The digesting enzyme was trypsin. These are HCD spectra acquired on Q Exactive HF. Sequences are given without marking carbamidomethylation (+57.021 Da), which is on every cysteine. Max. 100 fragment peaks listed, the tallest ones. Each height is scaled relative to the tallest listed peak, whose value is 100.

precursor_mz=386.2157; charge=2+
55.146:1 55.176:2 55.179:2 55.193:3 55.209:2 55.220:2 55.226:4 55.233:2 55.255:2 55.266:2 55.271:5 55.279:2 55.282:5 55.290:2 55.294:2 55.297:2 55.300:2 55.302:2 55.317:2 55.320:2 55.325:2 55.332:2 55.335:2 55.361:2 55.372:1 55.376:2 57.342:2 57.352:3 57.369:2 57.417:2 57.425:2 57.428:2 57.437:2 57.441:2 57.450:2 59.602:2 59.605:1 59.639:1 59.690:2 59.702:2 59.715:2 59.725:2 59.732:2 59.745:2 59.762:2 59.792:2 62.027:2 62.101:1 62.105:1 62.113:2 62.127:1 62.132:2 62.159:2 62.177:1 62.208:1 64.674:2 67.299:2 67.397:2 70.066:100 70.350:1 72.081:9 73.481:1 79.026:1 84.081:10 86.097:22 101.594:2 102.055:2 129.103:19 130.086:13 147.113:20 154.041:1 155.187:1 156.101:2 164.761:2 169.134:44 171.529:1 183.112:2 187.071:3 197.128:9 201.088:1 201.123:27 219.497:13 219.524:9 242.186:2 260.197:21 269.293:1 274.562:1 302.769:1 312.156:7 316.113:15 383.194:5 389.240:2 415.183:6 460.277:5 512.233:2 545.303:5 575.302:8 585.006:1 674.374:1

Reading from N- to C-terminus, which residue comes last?
Lysine, K.

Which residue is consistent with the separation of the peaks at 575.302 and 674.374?
A gap of 99.072 fits valine (V), residue mass 99.068.

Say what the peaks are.
y1 +K = 147.113 | y2 +I = 260.197 | y3 +E = 389.240 | y4 +A = 460.277 | y5 +D = 575.302 | y6 +V = 674.374 | b2 +PV = 197.128 | b3 +D = 312.156 | b4 +A = 383.194 | b5 +E = 512.233 | y1-18 = 129.103 | y1-17 = 130.086 | y2-18 = 242.186 | a2 = 169.134 | internal-DA = 187.071 | internal-AE = 201.088 | internal-DAE = 316.113 | internal-VDAE = 415.183 | immonium P = 70.066 | immonium V = 72.081 | immonium K-17 = 84.081 | immonium L/I = 86.097 | immonium E = 102.055

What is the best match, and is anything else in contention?
1) PVDAEIK - 0.99

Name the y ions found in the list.
y1, y2, y3, y4, y5 and y6.

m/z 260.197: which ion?
At m/z 260.197 the ion is y2, which denotes the last 2 residues (IK), charge 1+.

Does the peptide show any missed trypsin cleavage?
Missed sites: 0.